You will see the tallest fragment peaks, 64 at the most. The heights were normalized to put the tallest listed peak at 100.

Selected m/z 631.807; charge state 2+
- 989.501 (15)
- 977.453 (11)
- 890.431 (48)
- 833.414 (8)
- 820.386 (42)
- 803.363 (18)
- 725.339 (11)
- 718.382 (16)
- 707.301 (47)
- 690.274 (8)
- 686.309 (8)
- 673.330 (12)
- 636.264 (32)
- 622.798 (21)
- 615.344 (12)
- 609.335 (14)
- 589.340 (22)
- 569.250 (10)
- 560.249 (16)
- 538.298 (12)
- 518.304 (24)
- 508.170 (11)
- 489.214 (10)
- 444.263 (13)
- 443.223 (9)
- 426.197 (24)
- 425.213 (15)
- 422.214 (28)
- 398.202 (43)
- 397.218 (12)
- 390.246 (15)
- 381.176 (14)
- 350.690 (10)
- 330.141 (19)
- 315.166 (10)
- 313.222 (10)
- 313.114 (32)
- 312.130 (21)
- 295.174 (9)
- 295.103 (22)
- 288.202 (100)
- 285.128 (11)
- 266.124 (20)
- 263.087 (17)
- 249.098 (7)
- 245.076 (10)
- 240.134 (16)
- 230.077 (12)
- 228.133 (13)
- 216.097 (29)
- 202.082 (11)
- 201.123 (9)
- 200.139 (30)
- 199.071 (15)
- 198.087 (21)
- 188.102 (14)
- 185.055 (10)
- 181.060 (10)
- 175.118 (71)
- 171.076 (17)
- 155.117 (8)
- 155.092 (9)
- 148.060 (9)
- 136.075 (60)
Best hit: QSNILAKMNDE - 99%
PTMs: none
Molecular formula: C51H87N15O20S
Intensity explained: 38%
Bond coverage: 8 of 10
Measured neutral mass: 1261.599 Da
Cleavage: one end was not made by the enzyme
Order taken from the database: Q1-S2, M8-N9
Annotated peaks: 148.060 y1; 188.102 a2; 198.087 b2-H2O; 199.071 b2-NH3; 216.097 b2; 245.076 y2-H2O; 263.087 y2; 312.130 b3-H2O; 313.114 b3-NH3; 313.222 internal LAK; 315.166 internal SNI; 330.141 b3; 425.213 b4-H2O; 426.197 b4-NH3; 443.223 b4; 444.263 internal LAKM; 489.214 internal KMND; 508.170 y4; 538.298 b5-H2O; 609.335 b6-H2O; 622.798 precursor-H2O²⁺; 636.264 y5; 690.274 y6-NH3; 707.301 y6; 803.363 y7-NH3; 820.386 y7

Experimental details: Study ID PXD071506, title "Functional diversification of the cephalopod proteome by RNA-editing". The study's record names Homo sapiens and Doryteuthis pealeii. Digestion protease: trypsin. Which instrument and fragmentation? Orbitrap Exploris 480 and HCD.